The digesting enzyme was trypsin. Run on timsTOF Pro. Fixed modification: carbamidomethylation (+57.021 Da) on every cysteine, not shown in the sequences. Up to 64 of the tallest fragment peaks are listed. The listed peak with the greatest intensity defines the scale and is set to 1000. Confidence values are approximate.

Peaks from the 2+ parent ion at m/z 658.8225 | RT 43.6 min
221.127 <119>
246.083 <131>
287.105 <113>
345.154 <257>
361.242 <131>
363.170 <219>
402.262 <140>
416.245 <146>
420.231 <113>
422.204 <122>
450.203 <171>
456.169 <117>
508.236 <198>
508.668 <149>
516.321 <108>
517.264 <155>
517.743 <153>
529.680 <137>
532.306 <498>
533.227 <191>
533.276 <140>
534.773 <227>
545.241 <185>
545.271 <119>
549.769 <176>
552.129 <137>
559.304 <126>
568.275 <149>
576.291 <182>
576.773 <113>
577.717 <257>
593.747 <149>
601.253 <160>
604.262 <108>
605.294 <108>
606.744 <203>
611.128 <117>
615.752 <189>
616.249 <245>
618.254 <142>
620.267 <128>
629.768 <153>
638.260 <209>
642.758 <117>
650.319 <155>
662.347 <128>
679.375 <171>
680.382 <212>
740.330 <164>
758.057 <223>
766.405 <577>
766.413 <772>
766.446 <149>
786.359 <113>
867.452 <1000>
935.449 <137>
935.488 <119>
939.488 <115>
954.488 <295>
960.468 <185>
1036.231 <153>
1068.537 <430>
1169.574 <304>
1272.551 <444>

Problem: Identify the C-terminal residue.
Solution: Lysine, written K.

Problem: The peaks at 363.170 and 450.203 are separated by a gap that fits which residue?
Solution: Observed 87.033, residue mass 87.032, matched to serine (S).

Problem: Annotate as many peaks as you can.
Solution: 221.127 [a2] | 345.154 [b3-H2O] | 363.170 [b3] | 422.204 [a4] | 450.203 [b4] | 532.306 [y5] | 533.227 [b5-H2O] | 534.773 [y10++] | 576.291 [y11-H2O++] | 576.773 [y11-NH3++] | 620.267 [b6-H2O] | 650.319 [prec-NH3++] | 662.347 [y6-NH3] | 679.375 [y6] | 766.413 [y7] | 867.452 [y8] | 954.488 [y9] | 1068.537 [y10] | 1169.574 [y11]

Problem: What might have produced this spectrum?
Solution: FTNSTSFLNASK
Confidence: fairly confident, 90%
Alternatives: none found